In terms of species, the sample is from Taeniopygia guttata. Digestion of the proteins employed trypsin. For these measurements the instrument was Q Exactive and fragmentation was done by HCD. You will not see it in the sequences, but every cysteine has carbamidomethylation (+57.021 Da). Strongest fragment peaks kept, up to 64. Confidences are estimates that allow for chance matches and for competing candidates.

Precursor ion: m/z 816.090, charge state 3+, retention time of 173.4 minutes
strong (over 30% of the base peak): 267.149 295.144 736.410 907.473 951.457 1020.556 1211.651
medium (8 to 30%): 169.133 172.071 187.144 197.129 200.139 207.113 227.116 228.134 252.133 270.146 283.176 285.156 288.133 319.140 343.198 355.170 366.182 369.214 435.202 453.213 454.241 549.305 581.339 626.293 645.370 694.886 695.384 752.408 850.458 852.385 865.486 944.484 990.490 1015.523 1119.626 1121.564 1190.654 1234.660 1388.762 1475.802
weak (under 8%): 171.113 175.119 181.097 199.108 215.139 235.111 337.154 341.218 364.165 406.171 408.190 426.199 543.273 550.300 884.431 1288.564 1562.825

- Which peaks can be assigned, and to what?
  [(736.410, "y7"), (850.458, "y8 +N"), (907.473, "y9 +G"), (454.241, "y9(2+)"), (1020.556, "y10 +L"), (1119.626, "y11 +V"), (1190.654, "y12 +A"), (1388.762, "y14 +PT"), (694.886, "y14(2+)"), (1475.802, "y15 +S"), (1562.825, "y16 +S"), (295.144, "b2 +FF"), (366.182, "b3 +A"), (453.213, "b4 +S"), (884.431, "b8"), (435.202, "b4-H2O"), (267.149, "a2"), (171.113, "internal AV"), (172.071, "internal GN"), (181.097, "internal PT-H2O"), (199.108, "internal PT"), (200.139, "internal NL-CO"), (228.134, "internal NL"), (252.133, "internal PTA-H2O"), (270.146, "internal PTA"), (285.156, "internal GNL"), (319.140, "internal FGN"), (341.218, "internal AVLG"), (369.214, "internal PTAV"), (406.171, "internal SFGN"), (695.384, "y14(2+) iso1")]

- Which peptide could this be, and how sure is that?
  FFASFGNLSSPTAVLGNPKVQAHG
Confidence in the match: 99%
Also possible: nothing close